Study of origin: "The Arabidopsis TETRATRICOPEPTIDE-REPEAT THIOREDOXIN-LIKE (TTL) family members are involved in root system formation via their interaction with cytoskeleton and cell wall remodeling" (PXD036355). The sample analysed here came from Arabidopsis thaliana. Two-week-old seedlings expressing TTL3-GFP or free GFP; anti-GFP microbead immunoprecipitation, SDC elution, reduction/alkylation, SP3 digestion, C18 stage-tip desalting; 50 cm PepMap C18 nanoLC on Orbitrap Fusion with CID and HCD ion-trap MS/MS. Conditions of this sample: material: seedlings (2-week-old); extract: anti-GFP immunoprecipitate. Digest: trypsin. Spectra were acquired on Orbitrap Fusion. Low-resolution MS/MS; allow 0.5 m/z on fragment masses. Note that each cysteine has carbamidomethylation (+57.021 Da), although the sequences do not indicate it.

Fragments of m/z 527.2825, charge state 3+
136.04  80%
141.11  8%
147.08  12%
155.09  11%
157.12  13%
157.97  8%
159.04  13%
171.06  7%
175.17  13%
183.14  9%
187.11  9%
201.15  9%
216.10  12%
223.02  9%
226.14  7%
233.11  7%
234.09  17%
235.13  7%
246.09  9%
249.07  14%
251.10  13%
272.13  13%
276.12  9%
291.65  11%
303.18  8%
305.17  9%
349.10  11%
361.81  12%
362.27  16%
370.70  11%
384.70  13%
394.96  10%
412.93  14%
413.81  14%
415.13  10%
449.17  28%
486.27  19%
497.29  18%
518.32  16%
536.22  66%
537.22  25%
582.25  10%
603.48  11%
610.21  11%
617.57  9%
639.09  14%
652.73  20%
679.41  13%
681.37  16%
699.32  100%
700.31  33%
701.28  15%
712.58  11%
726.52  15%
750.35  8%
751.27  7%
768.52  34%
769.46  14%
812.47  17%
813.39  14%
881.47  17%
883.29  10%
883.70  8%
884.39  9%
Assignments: {"136.04": "Y immonium", "147.08": "y1", "216.10": "y2-H2O", "234.09": "y2", "305.17": "y3", "362.27": "y4", "384.70": "b7++", "449.17": "y5", "497.29": "b4", "536.22": "y6", "537.22": "y6 13C", "679.41": "b6-H2O", "699.32": "y7", "700.31": "y7 13C", "768.52": "b7", "769.46": "b7 13C", "812.47": "y8", "881.47": "b8"}
Peptide call: (+26.02)-LKNDISALYSSGASK, 85%
Modified residues: an acetaldehyde adduct on the N-terminus | Theoretical neutral mass: 1578.8253 Da | Precursor error: +0.2 ppm | Explained intensity: 51%